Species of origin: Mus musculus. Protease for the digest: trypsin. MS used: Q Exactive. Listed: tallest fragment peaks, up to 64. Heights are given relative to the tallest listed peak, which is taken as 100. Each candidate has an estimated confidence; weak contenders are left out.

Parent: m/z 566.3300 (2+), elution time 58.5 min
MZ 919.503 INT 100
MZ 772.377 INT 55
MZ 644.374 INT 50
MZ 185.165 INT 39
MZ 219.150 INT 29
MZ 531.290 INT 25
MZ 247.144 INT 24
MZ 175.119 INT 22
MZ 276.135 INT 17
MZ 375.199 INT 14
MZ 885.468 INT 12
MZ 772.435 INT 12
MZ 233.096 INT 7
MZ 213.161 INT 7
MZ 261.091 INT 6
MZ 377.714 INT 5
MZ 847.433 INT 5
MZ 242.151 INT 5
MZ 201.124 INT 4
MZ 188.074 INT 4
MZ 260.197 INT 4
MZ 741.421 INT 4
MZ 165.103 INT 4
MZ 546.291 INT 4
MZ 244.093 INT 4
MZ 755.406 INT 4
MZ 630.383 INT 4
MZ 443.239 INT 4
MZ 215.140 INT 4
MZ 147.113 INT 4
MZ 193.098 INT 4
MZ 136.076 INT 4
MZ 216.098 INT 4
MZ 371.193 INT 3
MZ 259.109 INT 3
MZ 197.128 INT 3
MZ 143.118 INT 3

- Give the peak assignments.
  175.119 is y1, 375.199 is y3, 531.290 is y4, 644.374 is y5, 772.435 is y6, 919.503 is y7, 213.161 is b2, 755.406 is y6-NH3, 377.714 is y6-H2O²⁺, 185.165 is a2, 242.151 is QL internal, 276.135 is FQ internal

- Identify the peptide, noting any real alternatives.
  VIFQLK(+27.99)AER, 0.90

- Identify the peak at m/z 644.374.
  At m/z 644.374 the ion is y5, which denotes the last 5 residues (LKAER), charge 1+.

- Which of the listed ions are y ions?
  y1, y3, y4, y5, y6 and y7.